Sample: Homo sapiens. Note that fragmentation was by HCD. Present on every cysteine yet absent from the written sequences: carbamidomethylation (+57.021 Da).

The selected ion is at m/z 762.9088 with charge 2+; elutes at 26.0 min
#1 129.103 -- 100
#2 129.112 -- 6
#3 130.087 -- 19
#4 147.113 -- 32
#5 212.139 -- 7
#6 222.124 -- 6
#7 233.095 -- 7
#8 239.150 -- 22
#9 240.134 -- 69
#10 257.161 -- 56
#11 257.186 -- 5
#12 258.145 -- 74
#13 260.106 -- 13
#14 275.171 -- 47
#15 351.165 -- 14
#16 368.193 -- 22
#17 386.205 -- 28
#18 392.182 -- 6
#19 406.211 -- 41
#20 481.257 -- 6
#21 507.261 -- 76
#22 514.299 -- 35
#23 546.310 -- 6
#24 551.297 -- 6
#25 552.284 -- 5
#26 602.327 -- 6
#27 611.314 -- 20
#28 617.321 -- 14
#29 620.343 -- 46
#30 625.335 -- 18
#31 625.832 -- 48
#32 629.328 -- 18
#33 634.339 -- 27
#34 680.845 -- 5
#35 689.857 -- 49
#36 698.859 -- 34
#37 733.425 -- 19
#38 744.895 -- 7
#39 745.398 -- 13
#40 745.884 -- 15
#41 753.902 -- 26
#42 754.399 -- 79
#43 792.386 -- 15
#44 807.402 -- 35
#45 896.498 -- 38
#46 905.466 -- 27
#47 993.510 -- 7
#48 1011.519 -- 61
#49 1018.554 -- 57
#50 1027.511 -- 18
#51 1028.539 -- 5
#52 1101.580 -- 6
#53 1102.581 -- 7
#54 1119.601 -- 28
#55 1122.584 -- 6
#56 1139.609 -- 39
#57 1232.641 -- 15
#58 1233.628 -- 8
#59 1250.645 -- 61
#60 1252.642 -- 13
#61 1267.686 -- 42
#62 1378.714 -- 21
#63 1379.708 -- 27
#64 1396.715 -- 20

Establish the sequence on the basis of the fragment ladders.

From precursor m/z 762.9088 and charge 2+, the neutral mass comes to 1523.803 Da.

y ladder (C-terminus first), start = water + proton (19.018):
y1 147.113: +128.095 = K
y2 275.171: +128.058 = Q
y3 406.211: +131.040 = M
y4 507.261: +101.050 = T
y5 620.343: +113.082 = L/I
y6 733.425: +113.082 = L/I
y7 896.498: +163.073 = Y
y8 1011.519: +115.021 = D
y9 1139.609: +128.090 = K
y10 1267.686: +128.077 = Q
y11 1396.715: +129.029 = E
Gap from the last y ion to MH+: 128.10 = K

The b ladder begins at 1.007 (a proton) and is read from the N-terminus:
b2 258.145: +257.138 = maybe E + K, or R + T; order not shown
b3 386.205: +128.060 = Q
b4 514.299: +128.094 = K
b5 629.328: +115.029 = D
b6 792.386: +163.058 = Y
b7 905.466: +113.080 = L/I
b8 1018.554: +113.088 = L/I
b9 1119.601: +101.047 = T
b10 1250.645: +131.044 = M
b11 1378.714: +128.069 = Q
Last b ion to MH+ minus water: 128.09 = K

So the match is KEQKDYLLTMQK, and its mass works out to 1523.802 Da. These steps cannot tell L from I.

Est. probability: 0.99
Ion assignments: 129.103 y(1)-18; 754.399 precursor-17^2+; 507.261 y(4); 258.145 b(2); 240.134 b(2)-18; 1250.645 b(10); 1011.519 y(8); 1018.554 b(8); 257.161 y(2)-18; 689.857 b(11)^2+; 625.832 b(10)^2+; 275.171 y(2); 620.343 y(5); 1267.686 y(10); 406.211 y(3); 1139.609 y(9); 896.498 y(7); 514.299 b(4); 698.859 y(11)^2+; 147.113 y(1); 1119.601 b(9); 386.205 b(3); 905.466 b(7); 634.339 y(10)^2+; 1379.708 y(11)-17; 753.902 precursor-18^2+; 368.193 b(3)-18; 1378.714 b(11); 611.314 b(5)-18; 1396.715 y(11); 130.087 y(1)-17; 733.425 y(6); 625.335 y(10)-18^2+; 629.328 b(5); 1232.641 b(10)-18; 792.386 b(6); 617.321 b(10)-17^2+; 260.106 int MQ; 1233.628 b(10)-17; 993.510 y(8)-18; 233.095 int TM; 1102.581 b(9)-17; 602.327 y(5)-18; 551.297 b(9)-18^2+; 1101.580 b(9)-18; 392.182 int DYL; 1122.584 y(9)-17; 680.845 b(11)-18^2+